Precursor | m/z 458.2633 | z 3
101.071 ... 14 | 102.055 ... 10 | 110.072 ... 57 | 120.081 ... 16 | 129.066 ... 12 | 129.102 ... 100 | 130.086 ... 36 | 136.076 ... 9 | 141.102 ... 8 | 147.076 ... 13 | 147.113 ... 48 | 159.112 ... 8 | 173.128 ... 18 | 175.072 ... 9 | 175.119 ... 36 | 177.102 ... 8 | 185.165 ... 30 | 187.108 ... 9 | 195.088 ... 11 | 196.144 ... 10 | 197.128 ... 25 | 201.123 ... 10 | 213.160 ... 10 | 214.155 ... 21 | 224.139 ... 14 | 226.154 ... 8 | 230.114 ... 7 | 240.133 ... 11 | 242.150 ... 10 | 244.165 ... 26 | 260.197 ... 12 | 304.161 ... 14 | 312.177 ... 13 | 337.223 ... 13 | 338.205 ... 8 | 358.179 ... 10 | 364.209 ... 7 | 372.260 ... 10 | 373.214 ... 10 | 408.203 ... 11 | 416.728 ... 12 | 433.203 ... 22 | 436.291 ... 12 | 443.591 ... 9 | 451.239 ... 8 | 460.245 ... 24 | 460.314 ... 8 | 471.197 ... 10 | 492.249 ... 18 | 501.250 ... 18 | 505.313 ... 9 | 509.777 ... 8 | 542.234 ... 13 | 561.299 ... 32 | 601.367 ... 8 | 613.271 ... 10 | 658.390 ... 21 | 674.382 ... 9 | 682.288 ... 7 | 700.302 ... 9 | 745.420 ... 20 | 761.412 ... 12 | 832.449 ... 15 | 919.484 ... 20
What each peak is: y(1) (147.113); y(2) (244.165); y(3) (372.260); y(5) (601.367); y(6) (658.390); y(7) (745.420); y(7) 2+ (373.214); y(8) (832.449); y(8) 2+ (416.728); y(9) (919.484); y(9) 2+ (460.245); y(10) 2+ (509.777); b(2) (242.150); y(1)-H2O (129.102); y(1)-NH3 (130.086); y(2)-H2O (226.154); y(7)-H2O 2+ (364.209); y(9)-H2O 2+ (451.239); b(2)-H2O (224.139); b(3)-H2O (337.223); b(3)-NH3 (338.205); b(4)-H2O (436.291); a(1) (101.071); a(2) (214.155)
Best match: QLLVSSSGTQKPK
Confidence: secure, 99%
Modifications: none
Formula: C59H105N17O20
Explained intensity: 45%
Protein's organism: Mus musculus
Order not shown by the fragments: Q1-L2, T9-Q10

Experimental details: In terms of species, the sample is from Mus musculus. The protease used was trypsin. Data were collected on Q Exactive.